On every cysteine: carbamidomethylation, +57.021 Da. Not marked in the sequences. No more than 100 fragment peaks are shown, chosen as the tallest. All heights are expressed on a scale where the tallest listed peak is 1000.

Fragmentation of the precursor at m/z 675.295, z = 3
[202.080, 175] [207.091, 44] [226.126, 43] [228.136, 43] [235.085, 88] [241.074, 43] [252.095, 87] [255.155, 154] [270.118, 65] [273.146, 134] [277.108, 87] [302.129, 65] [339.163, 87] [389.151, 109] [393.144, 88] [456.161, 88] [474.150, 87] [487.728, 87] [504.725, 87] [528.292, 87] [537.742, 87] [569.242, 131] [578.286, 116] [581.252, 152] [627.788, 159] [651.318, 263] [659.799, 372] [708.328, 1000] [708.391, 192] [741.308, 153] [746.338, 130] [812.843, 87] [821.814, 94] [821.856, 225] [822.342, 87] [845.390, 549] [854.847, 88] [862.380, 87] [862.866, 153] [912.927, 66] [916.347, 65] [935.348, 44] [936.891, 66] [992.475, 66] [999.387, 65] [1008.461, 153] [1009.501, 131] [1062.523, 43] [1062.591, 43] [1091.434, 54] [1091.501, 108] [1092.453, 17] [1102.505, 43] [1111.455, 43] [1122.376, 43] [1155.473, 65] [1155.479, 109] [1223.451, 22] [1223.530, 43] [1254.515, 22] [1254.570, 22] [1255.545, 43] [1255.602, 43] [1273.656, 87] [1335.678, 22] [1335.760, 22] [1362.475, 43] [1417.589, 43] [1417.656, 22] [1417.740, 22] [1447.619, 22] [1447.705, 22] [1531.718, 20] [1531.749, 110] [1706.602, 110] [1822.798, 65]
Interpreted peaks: 651.318 is y6 | 708.328 is y7 | 845.390 is y8 | 1008.461 is y9 | 504.725 is y9^2 | 1155.479 is y10 | 659.799 is y11^2 | 741.308 is y12^2 | 862.380 is y14^2 | 1822.798 is y15 | 202.080 is b3 | 1091.501 is y10-CH4SO | 569.242 is y10-H2O^2 | 999.387 is b9-NH3 | 916.347 is b17-H2O^2 | 228.136 is int(VQ)
Top hit: GGSVQNYYM[+15.9949]YHGGTNFGR
P(correct): 99%
Modified residues: oxidation on M9 | Bonds covered: 9 of 17 | Organism: Corchorus olitorius | Order not fixed by the main ion series: G1-S3, Q5-N6, G13-R18

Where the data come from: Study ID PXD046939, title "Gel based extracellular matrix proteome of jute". Sample organism: Corchorus olitorius. The study builds a reference extracellular matrix (cell wall) proteome of jute seedlings, the stem-rot-susceptible cultivar O-4. The ECM fraction was purified by mechanical disruption and CaCl2 extraction, checked for purity against crude extract and supernatants on 1-D gels, and gel bands of the enriched fraction were identified by LC-MS/MS in three biological replicates. Recorded for this sample: strain: O-4; material: seedling. Proteins were cut into peptides with trypsin. Tandem mass spectra were obtained on TripleTOF 6600.